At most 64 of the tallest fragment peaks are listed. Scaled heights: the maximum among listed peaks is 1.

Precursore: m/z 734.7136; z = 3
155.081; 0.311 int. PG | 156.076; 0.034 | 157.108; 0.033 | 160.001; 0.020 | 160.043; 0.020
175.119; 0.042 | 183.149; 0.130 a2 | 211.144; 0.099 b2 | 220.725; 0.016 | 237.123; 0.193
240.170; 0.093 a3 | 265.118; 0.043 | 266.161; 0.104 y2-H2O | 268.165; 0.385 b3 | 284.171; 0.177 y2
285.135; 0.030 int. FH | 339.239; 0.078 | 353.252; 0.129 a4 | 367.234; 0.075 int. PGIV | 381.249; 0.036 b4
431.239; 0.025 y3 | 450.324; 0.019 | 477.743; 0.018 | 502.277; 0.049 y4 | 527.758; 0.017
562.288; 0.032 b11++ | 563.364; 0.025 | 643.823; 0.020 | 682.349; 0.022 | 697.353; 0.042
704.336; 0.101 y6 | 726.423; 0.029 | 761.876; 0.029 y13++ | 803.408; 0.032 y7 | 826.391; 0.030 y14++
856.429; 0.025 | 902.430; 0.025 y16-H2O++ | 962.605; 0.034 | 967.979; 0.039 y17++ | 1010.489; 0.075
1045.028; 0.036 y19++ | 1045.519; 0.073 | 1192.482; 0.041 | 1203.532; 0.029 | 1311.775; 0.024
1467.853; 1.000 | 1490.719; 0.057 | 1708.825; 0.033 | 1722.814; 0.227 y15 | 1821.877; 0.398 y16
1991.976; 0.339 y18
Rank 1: LPGIVAEGRDDLYVSDAFHK (secure)
Mods: none
Monoisotopic mass: 2201.1117 Da
Intensity explained: 59%
Backbone bonds with an ion: 13 of 19
Stretches of unproven order: G8-D11, L12-Y13, S15-D16, H19-K20

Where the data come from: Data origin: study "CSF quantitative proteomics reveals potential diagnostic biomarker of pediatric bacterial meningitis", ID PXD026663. organism=Homo sapiens. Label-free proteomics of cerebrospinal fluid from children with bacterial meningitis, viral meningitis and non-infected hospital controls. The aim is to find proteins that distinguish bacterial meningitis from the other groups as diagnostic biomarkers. Experimental condition: material: cerebrospinal fluid. The protease here was trypsin. Analysis was carried out on Q Exactive. Fragment m/z values are singly charged equivalents where a charge could be assigned, and as recorded otherwise.